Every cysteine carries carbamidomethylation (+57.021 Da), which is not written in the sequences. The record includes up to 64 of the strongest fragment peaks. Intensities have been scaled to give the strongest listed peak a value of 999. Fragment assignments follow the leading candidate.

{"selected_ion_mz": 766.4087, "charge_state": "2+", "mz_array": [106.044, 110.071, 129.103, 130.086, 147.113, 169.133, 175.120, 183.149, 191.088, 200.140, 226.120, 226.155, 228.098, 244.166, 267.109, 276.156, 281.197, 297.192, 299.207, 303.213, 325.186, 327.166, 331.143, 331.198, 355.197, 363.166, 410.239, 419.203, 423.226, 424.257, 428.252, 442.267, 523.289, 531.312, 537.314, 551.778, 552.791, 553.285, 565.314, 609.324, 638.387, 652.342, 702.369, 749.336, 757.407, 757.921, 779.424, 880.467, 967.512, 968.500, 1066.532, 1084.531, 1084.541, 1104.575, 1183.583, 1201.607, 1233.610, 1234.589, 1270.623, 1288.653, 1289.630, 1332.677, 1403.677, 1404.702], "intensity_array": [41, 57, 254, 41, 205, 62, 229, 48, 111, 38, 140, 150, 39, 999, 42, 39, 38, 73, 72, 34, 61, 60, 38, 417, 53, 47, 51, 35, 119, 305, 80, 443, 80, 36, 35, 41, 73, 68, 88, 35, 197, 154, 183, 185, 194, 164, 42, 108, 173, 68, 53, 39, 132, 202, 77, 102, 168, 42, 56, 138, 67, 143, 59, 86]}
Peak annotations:
147.11 → y1 +K
244.17 → y2 +P
331.20 → y3 +S
531.31 → y5 +TV
779.42 → y7 +FT
880.47 → y8 +T
967.51 → y9 +S
1104.58 → y10 +H
552.79 → y10++
1233.61 → y11 +E
1332.68 → y12 +V
702.37 → y13++ +A
200.14 → b2 +KA
299.21 → b3 +V
428.25 → b4 +E
565.31 → b5 +H
652.34 → b6 +S
551.78 → b10++
1201.61 → b11 +V
1288.65 → b12 +S
129.10 → y1-H2O
130.09 → y1-NH3
226.16 → y2-H2O
281.20 → b3-H2O
410.24 → b4-H2O
1084.54 → b10-H2O
1270.62 → b12-H2O
537.31 → a5
757.41 → prec-H2O++
267.11 → int(EH)
110.07 → Imm-H
Likeliest peptide: KAVEHSTFTTVSPK
Probability: 99%
Next best: n/a
Modifications: none | Formula: C68H110N18O22 | Calculated mass: 1530.8042 Da | Precursor mass error: -0.9 ppm | Explained intensity: 59% | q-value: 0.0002 | Measured neutral mass: 1530.803 Da | Order taken from the database: F8-T9

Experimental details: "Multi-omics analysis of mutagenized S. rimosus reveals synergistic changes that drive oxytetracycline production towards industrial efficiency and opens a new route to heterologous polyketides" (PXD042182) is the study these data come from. Species of origin: Streptomyces rimosus subsp. rimosus. The sample: material: cells. Protease: trypsin. Analysis was carried out on Q Exactive HF. Fragments with a clear isotope pattern were recalculated as singly charged ions.